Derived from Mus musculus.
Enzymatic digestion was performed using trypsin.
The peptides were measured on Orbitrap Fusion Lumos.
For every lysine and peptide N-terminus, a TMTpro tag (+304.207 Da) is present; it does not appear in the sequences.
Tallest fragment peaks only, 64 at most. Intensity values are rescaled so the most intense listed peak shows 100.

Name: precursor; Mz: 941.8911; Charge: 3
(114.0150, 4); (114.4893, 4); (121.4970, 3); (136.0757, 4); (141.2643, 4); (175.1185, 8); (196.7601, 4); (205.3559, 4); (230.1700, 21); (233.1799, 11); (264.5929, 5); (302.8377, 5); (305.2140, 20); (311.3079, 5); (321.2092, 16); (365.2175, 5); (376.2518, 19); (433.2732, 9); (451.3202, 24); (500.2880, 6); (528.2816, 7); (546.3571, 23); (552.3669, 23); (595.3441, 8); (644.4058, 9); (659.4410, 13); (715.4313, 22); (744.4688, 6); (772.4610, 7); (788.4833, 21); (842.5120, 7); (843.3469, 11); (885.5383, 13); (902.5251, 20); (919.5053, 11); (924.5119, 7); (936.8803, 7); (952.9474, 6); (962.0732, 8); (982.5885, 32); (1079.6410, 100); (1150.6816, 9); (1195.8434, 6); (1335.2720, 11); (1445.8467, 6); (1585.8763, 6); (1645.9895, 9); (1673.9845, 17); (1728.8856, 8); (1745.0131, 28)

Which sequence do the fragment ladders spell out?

Given a precursor m/z of 941.8911 and a charge of 3+, the neutral mass equals 2822.651 Da.

y-ion ladder, read starting at the C-terminus, from H2O plus a proton (19.018):
y1 451.3202: +432.3024 = K(+304.21)
y2 552.3669: +101.0467 = T
y3 715.4313: +163.0644 = Y
y5 885.5383: +170.1070 = a gap that fits A + V, or G + L/I (order open)
y6 982.5885: +97.0502 = P
y7 1079.6410: +97.0525 = P
y8 1150.6816: +71.0406 = A
MH+ - last y ion: 1672.98 = a gap, not read here

We read the b series from the N-terminus, starting from a proton (1.007):
b1 376.2518: +375.2445 = A with the terminal +304.21
b2 433.2732: +57.0214 = G
b3 546.3571: +113.0839 = L/I
b4 659.4410: +113.0839 = L/I
b5 788.4833: +129.0423 = E
b6 902.5251: +114.0418 = N
b(n) 1673.9845: +771.4594 = a gap, not read here
b(n) 1745.0131: +71.0286 = A

Partial sequence: AGLLEN(771.4594 Da)APP(170.1070 Da)YTK. I and L are not distinguished.

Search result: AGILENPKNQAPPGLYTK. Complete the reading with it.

771.4594 Da is PK(tmtpro)NQ, whose residues add up to 771.456.
170.1070 Da is GL, whose residues add up to 170.106.
Peptide mass: 2822.648 Da (calculated).

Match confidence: very strong, 99%
Assigned peaks:
| m/z | ion |
|---|---|
| 451.32 | y(1)+ |
| 552.37 | y(2)+ |
| 715.43 | y(3)+ |
| 885.54 | y(5)+ |
| 982.59 | y(6)+ |
| 1079.64 | y(7)+ |
| 1150.68 | y(8)+ |
| 376.25 | b(1)+ |
| 433.27 | b(2)+ |
| 546.36 | b(3)+ |
| 659.44 | b(4)+ |
| 788.48 | b(5)+ |
| 902.53 | b(6)+ |
| 1673.98 | b(10)+ |
| 1745.01 | b(11)+ |
| 1645.99 | a(10)+ |
| 365.22 | int(PPGL) |
| 528.28 | int(PPGLY) |
| 644.41 | int(NPK) |
| 772.46 | int(PKNQ) |
| 136.08 | Imm-Y |
| 305.21 | tag ion |